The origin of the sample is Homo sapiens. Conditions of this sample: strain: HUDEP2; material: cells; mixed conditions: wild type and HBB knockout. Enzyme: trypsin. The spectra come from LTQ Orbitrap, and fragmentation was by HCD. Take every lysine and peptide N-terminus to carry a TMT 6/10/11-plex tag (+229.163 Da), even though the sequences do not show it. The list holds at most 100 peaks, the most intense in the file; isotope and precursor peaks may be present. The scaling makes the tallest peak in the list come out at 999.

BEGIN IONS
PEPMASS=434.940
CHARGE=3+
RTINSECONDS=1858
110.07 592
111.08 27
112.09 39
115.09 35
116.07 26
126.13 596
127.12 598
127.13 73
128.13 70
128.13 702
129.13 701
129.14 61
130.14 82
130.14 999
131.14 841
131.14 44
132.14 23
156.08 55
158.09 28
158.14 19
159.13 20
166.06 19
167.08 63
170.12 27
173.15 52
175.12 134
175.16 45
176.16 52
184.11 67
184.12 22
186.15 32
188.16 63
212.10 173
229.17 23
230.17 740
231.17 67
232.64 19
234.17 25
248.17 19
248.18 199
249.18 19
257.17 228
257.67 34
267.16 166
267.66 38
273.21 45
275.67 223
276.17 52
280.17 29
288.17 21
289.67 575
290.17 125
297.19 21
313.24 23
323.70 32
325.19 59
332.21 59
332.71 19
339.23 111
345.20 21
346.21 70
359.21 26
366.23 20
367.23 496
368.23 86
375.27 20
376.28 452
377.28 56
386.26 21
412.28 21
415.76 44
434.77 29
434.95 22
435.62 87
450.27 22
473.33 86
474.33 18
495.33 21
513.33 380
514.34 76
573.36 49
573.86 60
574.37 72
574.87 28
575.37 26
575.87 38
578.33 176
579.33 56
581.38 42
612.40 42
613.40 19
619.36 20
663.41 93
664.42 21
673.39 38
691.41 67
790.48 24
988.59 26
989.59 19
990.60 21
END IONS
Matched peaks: y1+ +K (376.28) | y2+ +H (513.33) | y2++ (257.17) | y3+ +V (612.40) | b1+ +H (367.23) | b1++ (184.12) | b2++ +P (232.64) | b3+ +N (578.33) | b3++ (289.67) | b4+ +L (691.41) | b4++ (346.21) | b5+ +V (790.48) | y2-H2O+ (495.33) | a1+ (339.23) | a4+ (663.41) | int(PN-CO) (184.11) | int(PN) (212.10) | int(PNL) (325.19) | imm H (110.07) | whole tag (230.17) | reporter (126.13) | reporter (127.12) | reporter (127.13) | reporter (128.13) | reporter (128.13) | reporter (129.13) | reporter (129.14) | reporter (130.14) | reporter (130.14) | reporter (131.14) | reporter (131.14) | imm H isotope (111.08) | reporter isotope (132.14) | whole tag isotope (231.17) | y2++ isotope (257.67) | b3++ isotope (290.17) | b1+ isotope (368.23) | y1+ isotope (377.28) | y2+ isotope (514.34) | b3+ isotope (579.33) | y3+ isotope (613.40) | a4+ isotope (664.42)
Proposed sequence: HPNLVHK [0.99]
Modifications: only the fixed ones
Molecular formula: C54[13C]8H101N15[15N]2O13
Monoisotopic mass: 1301.7974 Da
Share of listed intensity explained: 79%
Bond coverage: 6 of 6
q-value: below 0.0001
Species: Homo sapiens
Observed mass: 1301.798 Da